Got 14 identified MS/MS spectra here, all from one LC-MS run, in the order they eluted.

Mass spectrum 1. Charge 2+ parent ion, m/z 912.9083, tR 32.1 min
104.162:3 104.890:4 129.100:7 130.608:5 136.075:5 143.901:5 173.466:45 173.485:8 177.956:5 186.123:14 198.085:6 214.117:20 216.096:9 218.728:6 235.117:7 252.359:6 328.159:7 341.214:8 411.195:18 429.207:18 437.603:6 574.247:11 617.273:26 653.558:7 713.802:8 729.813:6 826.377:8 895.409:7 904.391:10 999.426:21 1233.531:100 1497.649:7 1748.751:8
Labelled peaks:
- 1233.531: y10
- 617.273: y10^2
- 999.426: y8
- 214.117: b2
- 429.207: b4
- 411.195: b4-H2O
- 186.123: a2
- 904.391: prec-NH3^2
- 216.096: internal-NT
- 826.377: b7
- 328.159: b3
- 1497.649: y12
- 235.117: internal-PH
- 895.409: b8-H2O
- 198.085: internal-NT-H2O
- 136.075: Imm-Y
Interpretation: NVNTYPHSSFQSQC[+57.0215]R (90%)
Explained intensity: 66%
Species: Labeo rohita
Stretches of unproven order: N1-V2, P6-H7, S8-R15

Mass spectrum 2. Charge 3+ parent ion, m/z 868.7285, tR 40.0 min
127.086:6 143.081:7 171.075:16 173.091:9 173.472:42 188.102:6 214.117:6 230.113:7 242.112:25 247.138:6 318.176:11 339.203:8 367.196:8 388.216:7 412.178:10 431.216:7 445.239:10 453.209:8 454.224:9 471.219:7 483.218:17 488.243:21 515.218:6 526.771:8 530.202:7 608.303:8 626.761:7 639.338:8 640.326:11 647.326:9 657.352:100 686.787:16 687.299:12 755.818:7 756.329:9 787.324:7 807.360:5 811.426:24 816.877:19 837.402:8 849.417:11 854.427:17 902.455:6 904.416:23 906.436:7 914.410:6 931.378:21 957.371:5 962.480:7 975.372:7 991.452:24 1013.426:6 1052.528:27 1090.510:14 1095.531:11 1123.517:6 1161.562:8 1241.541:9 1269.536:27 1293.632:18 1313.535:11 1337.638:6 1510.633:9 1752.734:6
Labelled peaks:
- 991.452: y9
- 904.416: y8
- 686.787: b12^2
- 1090.510: y10
- 1161.562: y11
- 530.202: b5
- 143.081: b2
- 1013.426: b9
- 807.360: y7
Interpretation: AAEEEPKEETEEAAVSPAEETTEK (90%)
Explained intensity: 13%
Species: Labeo rohita
Stretches of unproven order: P6-E9, T10-E12, A18-K24

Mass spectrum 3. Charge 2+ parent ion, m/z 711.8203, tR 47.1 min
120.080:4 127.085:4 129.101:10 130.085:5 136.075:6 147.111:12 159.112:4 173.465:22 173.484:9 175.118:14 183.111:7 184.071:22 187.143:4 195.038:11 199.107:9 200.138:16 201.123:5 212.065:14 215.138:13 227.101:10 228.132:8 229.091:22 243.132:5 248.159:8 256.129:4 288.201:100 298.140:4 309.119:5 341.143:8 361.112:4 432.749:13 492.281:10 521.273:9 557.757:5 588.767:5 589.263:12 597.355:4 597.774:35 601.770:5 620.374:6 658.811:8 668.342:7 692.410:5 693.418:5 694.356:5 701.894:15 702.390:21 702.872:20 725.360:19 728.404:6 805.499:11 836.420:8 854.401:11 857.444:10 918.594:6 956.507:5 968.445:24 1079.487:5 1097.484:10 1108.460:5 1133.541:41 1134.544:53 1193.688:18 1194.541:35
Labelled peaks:
- 1194.541: y10
- 597.774: y10^2
- 968.445: y8
- 229.091: b2
- 725.360: y6
- 212.065: b2-NH3
- 147.111: y1
- 589.263: y10-NH3^2
- 854.401: y7
- 1097.484: y9
- 129.101: y1-H2O
- 521.273: y4
- 248.159: y2
- 341.143: internal-NPE
- 668.342: y5
- 309.119: b3-NH3
- 1079.487: y9-H2O
- 130.085: y1-NH3
- 588.767: y10-H2O^2
- 120.080: Imm-F
Interpretation: NNPENEGFC[+57.0215]LTK (99%)
Explained intensity: 31%
Stretches of unproven order: C9-L10

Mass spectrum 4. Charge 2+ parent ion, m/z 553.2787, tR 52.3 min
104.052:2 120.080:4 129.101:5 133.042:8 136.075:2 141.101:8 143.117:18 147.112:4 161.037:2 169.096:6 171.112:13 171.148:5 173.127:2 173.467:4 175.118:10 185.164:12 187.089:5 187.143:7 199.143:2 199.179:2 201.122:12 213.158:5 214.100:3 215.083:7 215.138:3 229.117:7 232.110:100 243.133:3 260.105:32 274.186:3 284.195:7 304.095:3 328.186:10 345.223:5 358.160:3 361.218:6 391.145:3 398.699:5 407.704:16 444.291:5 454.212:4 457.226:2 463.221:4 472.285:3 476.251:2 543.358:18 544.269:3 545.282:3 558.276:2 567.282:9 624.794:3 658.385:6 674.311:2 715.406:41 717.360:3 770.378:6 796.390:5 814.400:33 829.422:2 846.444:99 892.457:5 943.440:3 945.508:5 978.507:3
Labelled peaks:
- 232.110: a2
- 846.444: y8
- 715.406: y7
- 260.105: b2
- 143.117: internal-VA-CO
- 543.358: y5
- 171.112: internal-VA
- 175.118: y1
- 133.042: a1
- 658.385: y6
- 444.291: y4
- 345.223: y3
- 171.148: internal-VV-CO
- 945.508: y9
- 391.145: b3
- 274.186: y2
- 544.269: prec-H2O^2
- 304.095: internal-MGD
- 104.052: Imm-M
- 199.143: internal-VV
- 829.422: y8-NH3
Interpretation: C[+57.0215]VMGDVVAVR (99%)
Explained intensity: 62%
Species: Labeo rohita
Stretches of unproven order: none

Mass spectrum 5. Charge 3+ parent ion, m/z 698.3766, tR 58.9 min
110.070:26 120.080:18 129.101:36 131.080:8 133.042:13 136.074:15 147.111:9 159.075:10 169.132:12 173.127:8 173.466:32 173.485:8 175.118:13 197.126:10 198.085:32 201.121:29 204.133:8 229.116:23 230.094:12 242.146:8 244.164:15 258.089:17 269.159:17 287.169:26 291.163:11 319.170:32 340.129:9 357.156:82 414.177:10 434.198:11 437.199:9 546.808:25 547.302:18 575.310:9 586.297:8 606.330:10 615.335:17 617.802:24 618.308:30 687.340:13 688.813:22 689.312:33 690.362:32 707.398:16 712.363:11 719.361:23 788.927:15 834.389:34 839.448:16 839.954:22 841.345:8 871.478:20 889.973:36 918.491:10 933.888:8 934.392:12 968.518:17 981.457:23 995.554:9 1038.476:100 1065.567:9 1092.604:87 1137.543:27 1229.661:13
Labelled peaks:
- 1092.604: y10
- 889.973: y16^2
- 198.085: b3-H2O
- 110.070: Imm-H
- 546.808: y10^2
- 839.954: y15^2 iso1
- 615.335: y11^2
- 839.448: y15^2
- 707.398: y13^2
- 788.927: y14^2
- 136.074: Imm-Y
- 175.118: y1
- 1229.661: y11
- 712.363: y6
- 159.075: b2
- 606.330: y11-H2O^2
- 575.310: y5
- 437.199: internal-TTYA
- 995.554: y9
- 131.080: a2
Interpretation: GTGVTTYALHPGLIHTELGR (99%)
Explained intensity: 30%
Stretches of unproven order: G1-T2, G3-V4, A8-L9, G12-I14, T16-G19
Probably mixed in: C[+57.0215]PVGFDTALDGSR, 2+, precursor 697.82. Ions: b2 258.089, y3 319.170, b3 357.156, b4 414.177, y4 434.198, y7 719.361, y8 834.389, y9 981.457, y10 1038.476, y11 1137.543

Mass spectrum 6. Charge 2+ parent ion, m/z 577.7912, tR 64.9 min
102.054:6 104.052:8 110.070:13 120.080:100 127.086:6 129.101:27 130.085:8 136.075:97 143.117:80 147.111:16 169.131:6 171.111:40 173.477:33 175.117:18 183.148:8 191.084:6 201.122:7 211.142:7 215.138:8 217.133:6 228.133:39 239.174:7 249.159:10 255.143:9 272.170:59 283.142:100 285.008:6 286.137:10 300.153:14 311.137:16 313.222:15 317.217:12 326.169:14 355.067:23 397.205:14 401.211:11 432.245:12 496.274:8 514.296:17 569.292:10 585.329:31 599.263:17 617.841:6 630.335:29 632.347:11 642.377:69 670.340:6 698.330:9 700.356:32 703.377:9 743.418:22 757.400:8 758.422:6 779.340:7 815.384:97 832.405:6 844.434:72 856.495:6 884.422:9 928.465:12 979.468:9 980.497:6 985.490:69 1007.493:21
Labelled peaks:
- 120.080: Imm-F
- 283.142: a2
- 136.075: Imm-Y
- 844.434: y8
- 642.377: y6
- 129.101: y1-H2O
- 1007.493: y9
- 311.137: b2
- 147.111: y1
- 326.169: internal-DPL
- 397.205: internal-PLDA
- 317.217: y3
- 432.245: y4
- 286.137: internal-DAV
- 130.085: y1-NH3
- 757.400: y7
- 496.274: internal-PLDAV
Interpretation: FYSDPLDAVK (99%)
Explained intensity: 41%
Stretches of unproven order: P5-L6, A8-V9
Probably mixed in: VAEILGVAPMR, 2+, precursor 578.33. Ions: b2 171.111, y1 175.117, b3 300.153, y6 630.335, y7 743.418, y8 856.495

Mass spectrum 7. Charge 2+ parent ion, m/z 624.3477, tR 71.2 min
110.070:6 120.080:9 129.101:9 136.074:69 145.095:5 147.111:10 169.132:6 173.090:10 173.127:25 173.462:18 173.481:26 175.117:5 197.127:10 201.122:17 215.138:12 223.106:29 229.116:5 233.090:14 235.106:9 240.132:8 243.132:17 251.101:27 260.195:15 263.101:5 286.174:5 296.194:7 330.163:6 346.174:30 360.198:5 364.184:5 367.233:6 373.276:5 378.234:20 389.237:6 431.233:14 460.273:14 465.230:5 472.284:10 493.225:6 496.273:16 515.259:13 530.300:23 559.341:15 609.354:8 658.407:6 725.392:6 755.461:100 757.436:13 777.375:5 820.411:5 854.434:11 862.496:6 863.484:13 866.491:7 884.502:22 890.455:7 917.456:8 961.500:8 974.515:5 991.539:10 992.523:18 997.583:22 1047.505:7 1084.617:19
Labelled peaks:
- 755.461: y7
- 136.074: Imm-Y
- 346.174: b3-H2O
- 223.106: a2
- 251.101: b2
- 173.127: internal-SL-CO
- 997.583: y9
- 884.502: y8
- 378.234: y7^2
- 1084.617: y10
- 243.132: internal-LE
- 201.122: internal-SL
- 496.273: internal-PVVAE
- 559.341: y5
- 260.195: y2
- 233.090: b2-H2O
- 460.273: y4
- 215.138: internal-LE-CO
- 197.127: internal-PV
- 147.111: y1
- 129.101: y1-H2O
- 609.354: internal-PVVAEL
- 296.194: internal-PVV
- 866.491: y8-H2O
- 493.225: b4
- 389.237: y3
- 367.233: internal-PVVA
- 169.132: internal-PV-CO
- 658.407: y6
- 330.163: internal-SLE
- 364.184: b3
- 465.230: a4
Interpretation: YSLEPVVAELK (99%)
Explained intensity: 66%
Stretches of unproven order: none

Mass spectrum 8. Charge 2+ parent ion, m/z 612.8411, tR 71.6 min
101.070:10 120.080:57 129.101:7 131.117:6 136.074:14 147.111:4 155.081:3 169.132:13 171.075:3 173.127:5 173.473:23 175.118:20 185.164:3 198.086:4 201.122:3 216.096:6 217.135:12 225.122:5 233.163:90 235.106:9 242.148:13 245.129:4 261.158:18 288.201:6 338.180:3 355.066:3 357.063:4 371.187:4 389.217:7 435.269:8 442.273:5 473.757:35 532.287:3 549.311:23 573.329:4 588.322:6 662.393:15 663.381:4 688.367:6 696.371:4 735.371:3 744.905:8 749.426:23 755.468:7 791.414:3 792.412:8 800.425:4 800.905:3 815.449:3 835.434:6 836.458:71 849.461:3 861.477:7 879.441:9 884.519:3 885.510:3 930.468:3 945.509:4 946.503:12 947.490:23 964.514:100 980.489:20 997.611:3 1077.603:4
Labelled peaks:
- 964.514: y8
- 233.163: a2
- 836.458: y7
- 120.080: Imm-F
- 473.757: y8-H2O^2
- 549.311: y4
- 749.426: y6
- 947.490: y8-NH3
- 175.118: y1
- 261.158: b2
- 662.393: y5
- 242.148: internal-IQ
- 946.503: y8-H2O
- 101.070: Imm-Q
- 435.269: y3
- 389.217: b3
- 288.201: y2
- 216.096: internal-QS
- 173.127: internal-SI-CO
- 198.086: internal-QS-H2O
- 1077.603: y9
- 201.122: internal-SI
- 532.287: y4-NH3
Interpretation: FIQSSINFLR (99%)
Explained intensity: 69%
Stretches of unproven order: none

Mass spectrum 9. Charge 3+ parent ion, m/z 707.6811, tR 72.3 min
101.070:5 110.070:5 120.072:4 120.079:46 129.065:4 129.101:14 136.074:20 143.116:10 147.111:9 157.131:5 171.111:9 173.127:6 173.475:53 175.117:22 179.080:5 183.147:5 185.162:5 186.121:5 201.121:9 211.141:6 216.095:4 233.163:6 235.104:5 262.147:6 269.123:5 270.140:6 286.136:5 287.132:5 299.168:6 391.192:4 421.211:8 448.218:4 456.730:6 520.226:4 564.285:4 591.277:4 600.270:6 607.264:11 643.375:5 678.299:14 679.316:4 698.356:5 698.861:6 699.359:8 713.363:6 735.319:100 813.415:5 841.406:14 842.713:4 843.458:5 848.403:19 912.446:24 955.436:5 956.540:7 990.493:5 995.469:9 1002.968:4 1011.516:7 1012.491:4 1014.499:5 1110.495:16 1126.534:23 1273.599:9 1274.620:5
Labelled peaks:
- 735.319: y7
- 120.079: Imm-F
- 912.446: b8
- 1126.534: b10
- 175.117: y1
- 136.074: Imm-Y
- 848.403: y8
- 1110.495: y10
- 841.406: b7
- 678.299: y6
- 607.264: y5
- 143.116: internal-AV-CO
- 1273.599: b11
- 171.111: internal-AV
- 995.469: y9
- 421.211: b7^2
- 1011.516: b9
- 456.730: b8^2
- 600.270: b5
- 262.147: y2
- 713.363: b6
- 299.168: internal-QAV
- 286.136: internal-AVD
- 110.070: Imm-H
- 813.415: a7
- 101.070: Imm-Q
- 391.192: y3
- 216.095: internal-GAS
- 520.226: y4
- 129.065: internal-GA
- 448.218: b8-NH3^2
Interpretation: LYHADLQAVDFIGASEESR (99%)
Explained intensity: 65%
Species: Labeo rohita
Stretches of unproven order: L1-D5

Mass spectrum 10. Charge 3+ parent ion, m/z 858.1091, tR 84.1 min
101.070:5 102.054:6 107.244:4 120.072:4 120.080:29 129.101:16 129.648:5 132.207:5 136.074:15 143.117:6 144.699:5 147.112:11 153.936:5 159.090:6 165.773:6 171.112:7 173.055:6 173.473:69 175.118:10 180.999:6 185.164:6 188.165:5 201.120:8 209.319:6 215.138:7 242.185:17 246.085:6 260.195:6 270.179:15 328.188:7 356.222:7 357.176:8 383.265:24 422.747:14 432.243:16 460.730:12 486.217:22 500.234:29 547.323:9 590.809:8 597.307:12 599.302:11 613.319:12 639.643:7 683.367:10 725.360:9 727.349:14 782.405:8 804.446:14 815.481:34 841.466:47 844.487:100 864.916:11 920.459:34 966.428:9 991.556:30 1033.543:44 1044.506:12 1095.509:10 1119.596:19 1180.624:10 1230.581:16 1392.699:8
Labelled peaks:
- 844.487: y8
- 1033.543: b10
- 920.459: b9
- 991.556: y9
- 120.080: Imm-F
- 1119.596: y10
- 422.747: y8^2
- 727.349: b14^2
- 597.307: b6
- 460.730: b9^2
- 864.916: b16^2
- 1180.624: b11
- 175.118: y1
- 547.323: y5
- 1392.699: y13
- 590.809: b11^2
- 102.054: Imm-E
- 101.070: Imm-Q
Interpretation: RGPTQGPPEIFSDAQFPSLLSTAR (90%)
Explained intensity: 40%
Stretches of unproven order: R1-G6, P7-E9, S12-A14, P17-L19, L20-A23

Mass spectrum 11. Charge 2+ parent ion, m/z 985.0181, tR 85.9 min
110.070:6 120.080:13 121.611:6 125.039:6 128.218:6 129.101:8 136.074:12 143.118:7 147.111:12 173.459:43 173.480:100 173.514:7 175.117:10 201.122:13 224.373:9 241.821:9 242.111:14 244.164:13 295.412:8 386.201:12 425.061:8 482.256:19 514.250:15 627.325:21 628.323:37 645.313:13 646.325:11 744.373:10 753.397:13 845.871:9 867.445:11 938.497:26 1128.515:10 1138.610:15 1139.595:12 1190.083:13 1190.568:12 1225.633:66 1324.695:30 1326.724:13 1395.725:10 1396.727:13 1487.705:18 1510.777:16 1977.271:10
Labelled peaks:
- 1225.633: y12
- 1324.695: y13
- 938.497: y9
- 482.256: y4
- 1138.610: y11
- 242.111: b3-H2O
- 753.397: y7
- 645.313: b7
- 1396.727: y14 iso1
- 120.080: Imm-F
- 386.201: internal-LSNA
- 147.111: y1
- 867.445: y8
- 1395.725: y14
- 744.373: b8
- 129.101: y1-H2O
Interpretation: ASTLSNAVSSLANTGISFTK (90%)
Explained intensity: 38%
Stretches of unproven order: A1-N6, S10-L11, T14-I16, S17-T19

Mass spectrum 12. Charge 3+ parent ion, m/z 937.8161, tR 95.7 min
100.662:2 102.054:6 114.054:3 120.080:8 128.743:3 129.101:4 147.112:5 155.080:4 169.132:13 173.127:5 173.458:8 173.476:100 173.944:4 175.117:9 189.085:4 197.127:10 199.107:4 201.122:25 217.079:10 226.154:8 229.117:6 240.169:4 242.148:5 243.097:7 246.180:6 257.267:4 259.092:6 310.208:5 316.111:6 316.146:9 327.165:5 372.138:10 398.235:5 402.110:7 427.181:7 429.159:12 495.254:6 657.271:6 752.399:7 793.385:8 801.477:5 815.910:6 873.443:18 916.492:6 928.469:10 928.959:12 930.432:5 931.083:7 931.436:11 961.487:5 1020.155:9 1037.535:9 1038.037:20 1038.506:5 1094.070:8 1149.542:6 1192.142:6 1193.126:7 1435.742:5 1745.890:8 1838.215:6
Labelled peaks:
- 1038.037: y18^2 iso1
- 873.443: y15^2
- 928.959: y16-NH3^2
- 429.159: b4
- 372.138: b3
- 928.469: y16-H2O^2
- 1037.535: y18^2
- 1094.070: y19^2
- 1745.890: y15
- 243.097: b2
- 815.910: y14-H2O^2
- 1192.142: y21^2
- 316.111: internal-EEG
- 102.054: Imm-E
- 246.180: y2
- 147.112: y1
- 310.208: internal-PVL
- 129.101: y1-H2O
- 114.054: b1
Interpretation: [+42.0106]-AEEGPVLSIQPLSC[+57.0215]LVDEKTEVEVK (90%)
Explained intensity: 30%
Stretches of unproven order: P5-V6, S8-Q10, P11-E23

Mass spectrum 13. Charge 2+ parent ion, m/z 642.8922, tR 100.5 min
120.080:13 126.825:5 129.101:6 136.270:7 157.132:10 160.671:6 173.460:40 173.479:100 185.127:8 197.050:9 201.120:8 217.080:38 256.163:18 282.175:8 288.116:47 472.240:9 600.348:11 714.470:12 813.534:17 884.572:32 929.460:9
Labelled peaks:
- 288.116: b3
- 217.080: b2
- 884.572: y8
- 256.163: internal-ALA
- 813.534: y7
- 714.470: y6
- 472.240: b5
- 129.101: y1-H2O
Interpretation: TDALAVVELLLK (90%)
Explained intensity: 43%
Species: Labeo rohita
Stretches of unproven order: T1-D2, V7-K12

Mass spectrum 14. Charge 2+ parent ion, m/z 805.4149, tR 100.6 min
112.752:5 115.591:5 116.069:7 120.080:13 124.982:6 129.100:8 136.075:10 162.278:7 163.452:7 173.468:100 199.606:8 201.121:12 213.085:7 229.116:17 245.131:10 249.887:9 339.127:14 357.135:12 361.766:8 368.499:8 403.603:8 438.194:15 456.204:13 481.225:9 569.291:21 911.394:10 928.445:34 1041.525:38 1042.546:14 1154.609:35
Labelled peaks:
- 1041.525: y9
- 1154.609: y10
- 928.445: y8
- 569.291: b6
- 438.194: b5-H2O
- 339.127: b4-H2O
- 456.204: b5
- 120.080: Imm-F
- 357.135: b4
- 213.085: b2
Interpretation: DPGSVLITDFFGSVR (90%)
Explained intensity: 43%
Species: Labeo rohita
Stretches of unproven order: D1-P2, G3-S4, T8-R15

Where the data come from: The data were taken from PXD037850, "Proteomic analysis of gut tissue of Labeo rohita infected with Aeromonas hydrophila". Material from Labeo rohita was analysed. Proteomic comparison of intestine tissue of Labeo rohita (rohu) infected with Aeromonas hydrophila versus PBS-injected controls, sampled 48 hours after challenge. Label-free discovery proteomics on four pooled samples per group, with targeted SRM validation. Recorded for this sample: material: intestine tissue; treatment: vehicle (PBS injection); time: 48 hours post infection. Peptides were generated by digestion with trypsin. Measured on Orbitrap Fusion (HCD).